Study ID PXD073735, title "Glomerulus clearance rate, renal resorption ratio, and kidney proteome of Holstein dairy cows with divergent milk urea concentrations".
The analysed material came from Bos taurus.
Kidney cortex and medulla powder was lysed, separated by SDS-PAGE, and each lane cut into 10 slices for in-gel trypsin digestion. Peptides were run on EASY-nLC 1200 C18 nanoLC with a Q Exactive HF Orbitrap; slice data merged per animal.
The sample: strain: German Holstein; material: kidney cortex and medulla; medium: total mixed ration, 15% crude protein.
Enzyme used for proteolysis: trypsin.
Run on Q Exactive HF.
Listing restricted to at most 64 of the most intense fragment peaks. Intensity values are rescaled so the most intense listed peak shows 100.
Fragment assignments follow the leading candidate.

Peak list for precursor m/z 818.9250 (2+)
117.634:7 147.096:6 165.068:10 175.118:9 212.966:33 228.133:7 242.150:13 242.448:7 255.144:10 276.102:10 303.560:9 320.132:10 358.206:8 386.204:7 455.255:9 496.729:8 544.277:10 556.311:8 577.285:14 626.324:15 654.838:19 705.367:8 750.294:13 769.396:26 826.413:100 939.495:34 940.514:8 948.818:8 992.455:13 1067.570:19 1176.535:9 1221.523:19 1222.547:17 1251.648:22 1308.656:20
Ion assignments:
175.12 → y1 +R
544.28 → y6
769.40 → y8 +PQ
826.41 → y9 +G
939.50 → y10 +I
1067.57 → y12 +GA
1251.65 → y14 +PS
626.32 → y14++
1308.66 → y15 +G
654.84 → y15++
705.37 → y16++ +T
228.13 → b3 +AGV
386.20 → b5 +TG
358.21 → a5
242.15 → internal-GAI
Proposed peptide: AGVTGPSGAIGPQGPSGAR, probability 99%
PTMs: none
Molecular formula: C68H113N23O24
Calculated mass: 1635.8329 Da
Mass error: +1.6 ppm
Matched intensity: 58%
Bond coverage: 9 of 18
Organism: Bos taurus
Precursor neutral mass: 1635.835 Da
Probably co-isolated: M(+15.99)QAQM(+15.99)QLQLQGGDGDSGVHGQHV (3+, m/z 818.37): y2 255.14, b2 276.10, y5 577.29, b6 750.29, y10 992.46, y13 1221.52